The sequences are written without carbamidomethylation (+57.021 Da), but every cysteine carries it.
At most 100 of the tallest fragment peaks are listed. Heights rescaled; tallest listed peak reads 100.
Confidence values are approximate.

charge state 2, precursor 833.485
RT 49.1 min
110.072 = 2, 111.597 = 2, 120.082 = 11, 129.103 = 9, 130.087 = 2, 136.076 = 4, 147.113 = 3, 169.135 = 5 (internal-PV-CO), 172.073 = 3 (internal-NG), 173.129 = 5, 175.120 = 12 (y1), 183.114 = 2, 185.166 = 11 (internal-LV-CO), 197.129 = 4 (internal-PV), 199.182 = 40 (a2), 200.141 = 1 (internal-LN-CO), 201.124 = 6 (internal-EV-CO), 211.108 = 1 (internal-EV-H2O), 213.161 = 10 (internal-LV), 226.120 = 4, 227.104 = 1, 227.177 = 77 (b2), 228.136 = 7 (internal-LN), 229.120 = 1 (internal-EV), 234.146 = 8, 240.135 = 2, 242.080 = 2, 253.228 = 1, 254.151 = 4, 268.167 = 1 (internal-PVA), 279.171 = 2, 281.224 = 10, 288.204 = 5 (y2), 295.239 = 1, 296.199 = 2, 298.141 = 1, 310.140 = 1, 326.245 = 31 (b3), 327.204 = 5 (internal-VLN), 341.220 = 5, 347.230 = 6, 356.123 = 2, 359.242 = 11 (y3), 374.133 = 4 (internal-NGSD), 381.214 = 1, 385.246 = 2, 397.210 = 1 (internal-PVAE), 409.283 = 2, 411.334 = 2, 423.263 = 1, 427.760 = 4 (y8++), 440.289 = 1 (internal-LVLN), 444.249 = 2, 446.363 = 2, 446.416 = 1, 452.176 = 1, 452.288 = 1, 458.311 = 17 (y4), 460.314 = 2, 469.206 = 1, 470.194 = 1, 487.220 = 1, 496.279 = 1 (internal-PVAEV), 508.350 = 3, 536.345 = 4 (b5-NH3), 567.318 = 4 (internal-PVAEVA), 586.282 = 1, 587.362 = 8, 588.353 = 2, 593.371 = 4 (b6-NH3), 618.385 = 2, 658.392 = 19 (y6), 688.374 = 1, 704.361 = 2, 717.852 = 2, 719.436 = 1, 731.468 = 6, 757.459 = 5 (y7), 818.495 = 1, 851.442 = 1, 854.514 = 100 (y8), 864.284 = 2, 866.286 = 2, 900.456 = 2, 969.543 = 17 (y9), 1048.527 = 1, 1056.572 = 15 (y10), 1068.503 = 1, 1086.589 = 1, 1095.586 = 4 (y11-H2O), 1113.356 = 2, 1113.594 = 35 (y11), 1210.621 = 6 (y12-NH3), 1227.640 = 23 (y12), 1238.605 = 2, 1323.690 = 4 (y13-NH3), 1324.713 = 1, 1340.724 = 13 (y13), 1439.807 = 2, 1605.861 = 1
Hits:
- LLVLNGSDPVAEVAIR (99%)
Modifications: none
Explained intensity: 76%
Cleavages seen: 13 of 15
Source protein: C2 domain-containing protein 2 (C2CD2, Q9Y426)
Taxon: Homo sapiens
Order not shown by the fragments: A11-E12

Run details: Organism of origin: Homo sapiens. The fragmentation method was HCD.